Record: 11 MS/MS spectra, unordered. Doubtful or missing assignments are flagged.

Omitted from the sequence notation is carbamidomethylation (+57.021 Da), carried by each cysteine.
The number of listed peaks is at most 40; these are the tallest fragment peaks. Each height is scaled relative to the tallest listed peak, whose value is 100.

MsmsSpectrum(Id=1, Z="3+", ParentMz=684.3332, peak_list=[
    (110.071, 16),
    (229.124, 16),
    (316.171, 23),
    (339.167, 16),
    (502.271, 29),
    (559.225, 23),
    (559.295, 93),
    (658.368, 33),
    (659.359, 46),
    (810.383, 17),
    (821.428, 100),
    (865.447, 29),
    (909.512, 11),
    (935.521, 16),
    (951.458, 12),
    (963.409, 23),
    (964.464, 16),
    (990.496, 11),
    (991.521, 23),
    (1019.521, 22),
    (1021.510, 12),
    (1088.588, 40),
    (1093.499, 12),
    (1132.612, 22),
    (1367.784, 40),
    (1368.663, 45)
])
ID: S(ph)FVAVHNQPGLYVGQQAR - high
Chemical formula: C88H136N27O28P
Theoretical neutral mass: 2049.9786 Da
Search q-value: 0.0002
Precursor neutral mass: 2049.978 Da
Annotation: y7 = 821.43, y5 = 559.30, y10 = 1088.59, y6 = 658.37, b8-H3PO4 = 865.45, y4 = 502.27, b8 = 963.41, y9 = 991.52, b3-H3PO4 = 316.17, b10-H3PO4 = 1019.52, immonium H = 110.07

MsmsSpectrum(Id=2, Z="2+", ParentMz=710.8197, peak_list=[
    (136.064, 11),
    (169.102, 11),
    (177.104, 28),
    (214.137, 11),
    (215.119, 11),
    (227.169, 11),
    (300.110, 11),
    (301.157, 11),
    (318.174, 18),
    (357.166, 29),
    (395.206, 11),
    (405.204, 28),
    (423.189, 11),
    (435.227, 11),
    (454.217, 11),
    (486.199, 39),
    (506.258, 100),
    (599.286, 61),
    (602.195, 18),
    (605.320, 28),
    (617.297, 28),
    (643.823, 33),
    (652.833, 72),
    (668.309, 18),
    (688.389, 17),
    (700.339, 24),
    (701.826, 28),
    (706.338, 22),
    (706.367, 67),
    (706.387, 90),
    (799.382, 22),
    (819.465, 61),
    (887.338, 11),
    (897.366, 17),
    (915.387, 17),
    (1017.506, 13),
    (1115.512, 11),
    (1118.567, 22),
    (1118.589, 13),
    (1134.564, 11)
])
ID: GFTS(ph)EITVTSNGK - high; alternatively GFT(ph)SEITVTSNGK - very low
Localization is not certain.
Chemical formula: C57H94N15O25P
Theoretical neutral mass: 1419.6283 Da
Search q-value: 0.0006
Precursor neutral mass: 1419.625 Da
Annotation, assuming the first: y5 = 506.26, y7 = 706.37, y8 = 819.47, y6 = 605.32, a2 = 177.10, y4 = 405.20, b6-H3PO4 = 617.30, prec-H2O^2 = 701.83, y11-H3PO4 = 1118.57, y3 = 318.17, b5 = 602.20, b8-H2O = 897.37, b8 = 915.39, y10-H3PO4 = 1017.51, y10 = 1115.51

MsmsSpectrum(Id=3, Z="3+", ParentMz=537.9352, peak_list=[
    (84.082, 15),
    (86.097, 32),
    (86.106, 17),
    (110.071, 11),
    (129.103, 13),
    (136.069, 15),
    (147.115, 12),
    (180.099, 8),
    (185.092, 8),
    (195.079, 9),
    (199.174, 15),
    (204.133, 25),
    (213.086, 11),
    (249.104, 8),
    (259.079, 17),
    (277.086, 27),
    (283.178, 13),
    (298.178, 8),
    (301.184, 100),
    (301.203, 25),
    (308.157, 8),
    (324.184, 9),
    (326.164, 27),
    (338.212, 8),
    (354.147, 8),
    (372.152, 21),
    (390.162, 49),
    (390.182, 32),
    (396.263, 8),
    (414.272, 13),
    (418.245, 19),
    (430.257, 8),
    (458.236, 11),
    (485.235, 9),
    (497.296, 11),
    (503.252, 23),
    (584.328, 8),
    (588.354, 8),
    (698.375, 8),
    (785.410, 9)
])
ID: M(ox)ELLLLSNS(ph)TLPGK - moderate; alternatively M(ox)ELLLLSNST(ph)LPGK - very low; alternatively M(ox)ELLLLS(ph)NSTLPGK - very low
Localization is not certain.
Precursor neutral mass: 1610.784 Da
Annotation, assuming the first: y3 = 301.18, b3 = 390.16, immonium L/I = 86.10, b2 = 277.09, y2 = 204.13, b4 = 503.25, b3-H2O = 372.15, b2-H2O = 259.08, immonium K-NH3 = 84.08, y1-H2O = 129.10, y4 = 414.27, y1 = 147.12, b2-CH4SO = 213.09, b4-H2O = 485.24, y8-H3PO4 = 785.41, y7-H3PO4 = 698.38

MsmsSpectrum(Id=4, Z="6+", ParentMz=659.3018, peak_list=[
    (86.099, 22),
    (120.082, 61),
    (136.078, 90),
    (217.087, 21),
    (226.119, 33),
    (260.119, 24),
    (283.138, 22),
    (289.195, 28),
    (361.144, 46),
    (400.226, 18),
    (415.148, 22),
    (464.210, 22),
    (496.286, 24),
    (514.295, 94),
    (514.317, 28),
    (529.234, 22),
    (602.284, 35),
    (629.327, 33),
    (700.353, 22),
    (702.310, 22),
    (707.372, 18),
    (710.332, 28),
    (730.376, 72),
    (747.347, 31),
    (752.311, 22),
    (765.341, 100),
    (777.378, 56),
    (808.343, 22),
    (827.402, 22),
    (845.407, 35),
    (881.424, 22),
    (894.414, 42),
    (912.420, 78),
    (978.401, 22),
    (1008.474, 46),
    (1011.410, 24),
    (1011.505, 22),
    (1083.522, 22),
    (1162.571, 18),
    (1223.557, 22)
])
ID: DGKAETYFVALDDTGHVINSGYQTCAEYDTDPQAAK - low
Precursor neutral mass: 3949.767 Da
Annotation: b7 = 765.34, y5 = 514.30, immonium Y = 136.08, b8 = 912.42, y7 = 730.38, immonium F = 120.08, y9 = 1008.47, b8-H2O = 894.41, b6 = 602.28, y8 = 845.41, int. PQ = 226.12, y6 = 629.33, b7-H2O = 747.35, y8-H2O = 827.40, b9 = 1011.51, immonium L/I = 86.10, b3-H2O = 283.14, y4-NH3 = 400.23

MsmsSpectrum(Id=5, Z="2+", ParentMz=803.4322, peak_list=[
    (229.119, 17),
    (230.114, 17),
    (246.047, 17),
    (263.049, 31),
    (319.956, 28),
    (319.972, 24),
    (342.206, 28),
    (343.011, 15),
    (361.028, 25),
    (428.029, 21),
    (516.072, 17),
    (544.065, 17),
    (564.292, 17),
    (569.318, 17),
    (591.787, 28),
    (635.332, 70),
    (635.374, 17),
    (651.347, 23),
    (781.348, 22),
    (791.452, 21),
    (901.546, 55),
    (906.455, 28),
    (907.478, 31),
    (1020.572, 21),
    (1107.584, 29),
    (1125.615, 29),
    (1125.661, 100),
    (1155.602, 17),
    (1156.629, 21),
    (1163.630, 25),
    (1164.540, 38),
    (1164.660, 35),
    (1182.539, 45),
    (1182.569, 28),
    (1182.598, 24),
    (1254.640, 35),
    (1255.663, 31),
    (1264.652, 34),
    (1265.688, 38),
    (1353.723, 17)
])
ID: DILTGSIDGVPDIYK - high
Chemical formula: C72H116N16O25
Theoretical neutral mass: 1604.8298 Da
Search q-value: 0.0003
Precursor neutral mass: 1604.850 Da
Annotation: y5 = 635.33, y12 = 1264.65, b3 = 342.21, y8 = 906.46, b2 = 229.12

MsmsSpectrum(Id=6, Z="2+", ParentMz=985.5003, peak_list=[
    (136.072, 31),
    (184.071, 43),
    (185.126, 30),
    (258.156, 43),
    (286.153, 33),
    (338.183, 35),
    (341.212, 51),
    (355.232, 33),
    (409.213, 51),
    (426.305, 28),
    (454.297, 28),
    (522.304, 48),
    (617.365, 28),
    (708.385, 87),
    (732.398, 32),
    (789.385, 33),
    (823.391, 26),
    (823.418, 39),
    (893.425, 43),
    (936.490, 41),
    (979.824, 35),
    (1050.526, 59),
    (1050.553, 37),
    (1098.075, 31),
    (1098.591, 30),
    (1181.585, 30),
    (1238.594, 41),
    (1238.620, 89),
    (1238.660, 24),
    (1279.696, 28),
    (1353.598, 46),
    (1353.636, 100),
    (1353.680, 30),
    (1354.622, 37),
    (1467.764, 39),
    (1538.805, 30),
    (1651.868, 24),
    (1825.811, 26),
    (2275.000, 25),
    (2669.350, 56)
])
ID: LAVGLYDGMNLDWLAYR - very high
Chemical formula: C91H136N22O25S
Theoretical neutral mass: 1968.9768 Da
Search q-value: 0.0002
Precursor neutral mass: 1968.986 Da
Annotation: y11 = 1353.64, y5 = 708.39, y8 = 1050.53, b4 = 341.21, y3 = 409.21, y4 = 522.30, y15^2 = 893.43, y7 = 936.49, y10 = 1238.59, y6 = 823.42, y2 = 338.18, b7 = 732.40, y9 = 1181.59, b2 = 185.13, b6 = 617.37, a5 = 426.31, b5 = 454.30

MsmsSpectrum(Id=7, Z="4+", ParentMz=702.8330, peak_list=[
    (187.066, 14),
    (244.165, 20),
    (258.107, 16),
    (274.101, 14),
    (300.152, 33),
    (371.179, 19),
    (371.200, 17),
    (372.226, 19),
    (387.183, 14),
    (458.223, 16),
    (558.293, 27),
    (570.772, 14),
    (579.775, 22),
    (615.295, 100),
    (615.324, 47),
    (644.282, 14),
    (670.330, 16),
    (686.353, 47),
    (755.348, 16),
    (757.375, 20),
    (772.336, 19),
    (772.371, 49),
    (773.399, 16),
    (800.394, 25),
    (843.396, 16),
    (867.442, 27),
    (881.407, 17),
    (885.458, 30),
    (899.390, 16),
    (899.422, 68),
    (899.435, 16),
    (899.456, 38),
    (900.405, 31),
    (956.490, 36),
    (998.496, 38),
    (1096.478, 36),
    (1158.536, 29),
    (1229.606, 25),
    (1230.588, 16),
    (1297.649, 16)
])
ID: LTHYEQLASDALAGEIVGS(ph)SAGGEQPK - moderate; alternatively LTHYEQLASDALAGEIVGSS(ph)AGGEQPK - very low
Localization is not certain.
Precursor neutral mass: 2807.303 Da
Annotation, assuming the first: b11^2 = 615.30, y10-H3PO4 = 899.42, b6 = 772.37, y7 = 686.35, y6 = 615.32, y11-H3PO4 = 998.50, b8 = 956.49, y11 = 1096.48, b7 = 885.46, b10 = 1158.54, y5 = 558.29, b7-H2O = 867.44, b15^2 = 800.39, b11 = 1229.61, b10^2 = 579.78, y2 = 244.17, y3 = 372.23, b6-NH3 = 755.35, y14-H3PO4 = 1297.65, y8 = 773.40, b10-H2O^2 = 570.77

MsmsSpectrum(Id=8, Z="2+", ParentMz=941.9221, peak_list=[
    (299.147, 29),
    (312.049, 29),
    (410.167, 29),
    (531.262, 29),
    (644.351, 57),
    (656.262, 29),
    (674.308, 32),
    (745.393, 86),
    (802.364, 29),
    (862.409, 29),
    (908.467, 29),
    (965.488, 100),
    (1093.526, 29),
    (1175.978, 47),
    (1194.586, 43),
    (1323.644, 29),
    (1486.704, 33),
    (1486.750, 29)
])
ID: S(ph)TQYETQGYTINNAGR - moderate; alternatively ST(ph)QYETQGYTINNAGR - very low
Localization is not certain.
Precursor neutral mass: 1881.830 Da
Annotation, assuming the first: y9 = 965.49, y7 = 745.39, y6 = 644.35, y11 = 1194.59, y13 = 1486.70, y5 = 531.26, y8 = 908.47, y10 = 1093.53, y12 = 1323.64

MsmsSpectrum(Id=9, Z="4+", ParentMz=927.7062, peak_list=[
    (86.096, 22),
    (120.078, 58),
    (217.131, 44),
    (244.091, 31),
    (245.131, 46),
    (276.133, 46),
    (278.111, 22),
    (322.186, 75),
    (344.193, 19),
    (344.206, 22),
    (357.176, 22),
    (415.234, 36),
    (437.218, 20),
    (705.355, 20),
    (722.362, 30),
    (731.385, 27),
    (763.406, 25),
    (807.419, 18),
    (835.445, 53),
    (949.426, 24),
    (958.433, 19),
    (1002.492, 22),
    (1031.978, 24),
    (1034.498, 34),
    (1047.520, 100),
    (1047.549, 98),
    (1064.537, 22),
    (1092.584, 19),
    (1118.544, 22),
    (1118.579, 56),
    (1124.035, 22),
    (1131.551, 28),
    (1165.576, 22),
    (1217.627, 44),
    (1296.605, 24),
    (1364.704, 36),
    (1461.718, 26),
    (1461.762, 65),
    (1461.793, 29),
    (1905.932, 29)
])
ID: FQADTGIDIDMHIDAASGGFLAPFVAPDIVWDFR - high
Chemical formula: C171H247N41O50S
Theoretical neutral mass: 3706.7766 Da
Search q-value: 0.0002
Precursor neutral mass: 3706.796 Da
Annotation: y8 = 1047.52, y2 = 322.19, y12 = 1461.76, immonium F = 120.08, y9 = 1118.58, y6 = 835.45, b2 = 276.13, int. PF = 245.13, y10 = 1217.63, y11 = 1364.70, int. APFV = 415.23, y5 = 722.36, y12^2 = 731.39, b20^2 = 1031.98, b19-H2O^2 = 949.43, immonium L/I = 86.10, b22^2 = 1124.04, y3 = 437.22, b19^2 = 958.43

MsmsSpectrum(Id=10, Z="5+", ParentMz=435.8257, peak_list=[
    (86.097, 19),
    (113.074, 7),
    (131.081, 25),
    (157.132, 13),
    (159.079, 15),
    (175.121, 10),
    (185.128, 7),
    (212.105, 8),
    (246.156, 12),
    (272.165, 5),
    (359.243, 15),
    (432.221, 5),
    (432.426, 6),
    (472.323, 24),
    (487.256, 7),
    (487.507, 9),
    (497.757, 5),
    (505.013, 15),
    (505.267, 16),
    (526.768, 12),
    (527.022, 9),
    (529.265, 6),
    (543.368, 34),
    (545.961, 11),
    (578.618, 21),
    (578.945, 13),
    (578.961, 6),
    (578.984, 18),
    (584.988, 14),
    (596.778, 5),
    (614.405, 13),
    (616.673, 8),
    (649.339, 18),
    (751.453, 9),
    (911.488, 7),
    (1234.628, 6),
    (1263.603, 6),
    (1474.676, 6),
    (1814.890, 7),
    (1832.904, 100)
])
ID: ASAIVT(ph)NRGGRTCHAAIIAR - low; alternatively ASAIVTNRGGRT(ph)CHAAIIAR - very low; alternatively AS(ph)AIVTNRGGRTCHAAIIAR - very low
Localization is not certain.
Precursor neutral mass: 2174.092 Da
Annotation, assuming the first: y16 = 1832.90, y5 = 543.37, a2 = 131.08, y4 = 472.32, y15^3 = 578.62, immonium L/I = 86.10, y17^3 = 649.34, b2 = 159.08, y3 = 359.24, y6 = 614.41, int. AI-CO = 157.13, y2 = 246.16, y1 = 175.12, y7 = 751.45, b3-H2O = 212.11, int. AI = 185.13, y8 = 911.49, y16-H2O = 1814.89, prec-NH3^5 = 432.43, y9-H2O^2 = 497.76, prec-H2O^5 = 432.22

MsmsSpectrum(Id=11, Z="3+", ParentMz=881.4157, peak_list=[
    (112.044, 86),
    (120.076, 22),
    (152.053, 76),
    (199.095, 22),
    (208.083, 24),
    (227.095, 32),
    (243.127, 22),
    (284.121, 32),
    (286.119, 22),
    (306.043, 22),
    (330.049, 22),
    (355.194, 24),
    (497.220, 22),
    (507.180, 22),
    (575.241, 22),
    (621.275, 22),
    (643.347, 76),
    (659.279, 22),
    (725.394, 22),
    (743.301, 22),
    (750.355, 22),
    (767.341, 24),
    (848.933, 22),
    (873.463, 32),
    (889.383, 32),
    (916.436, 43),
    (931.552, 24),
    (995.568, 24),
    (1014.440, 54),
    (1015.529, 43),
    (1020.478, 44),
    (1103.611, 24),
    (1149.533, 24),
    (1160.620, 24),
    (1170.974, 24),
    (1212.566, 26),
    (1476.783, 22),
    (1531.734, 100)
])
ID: TT(ph)DVTGTIELPEGVEM(ox)VMPGDNIK - very low; alternatively TTDVT(ph)GTIELPEGVEM(ox)VMPGDNIK - very low; alternatively T(ph)TDVTGTIELPEGVEM(ox)VMPGDNIK - very low; alternatively TTDVTGT(ph)IELPEGVEM(ox)VMPGDNIK - very low
Localization is not certain.
Precursor neutral mass: 2641.225 Da
Annotation, assuming the first: y14 = 1531.73, y6 = 643.35, y9 = 1020.48, y8 = 873.46, y10 = 1149.53, int. PEGVEM(ox) = 659.28

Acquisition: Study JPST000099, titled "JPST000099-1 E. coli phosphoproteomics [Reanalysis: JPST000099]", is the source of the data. This sample is of Escherichia coli origin. Proteins were digested with trypsin. Acquired on TripleTOF 5600.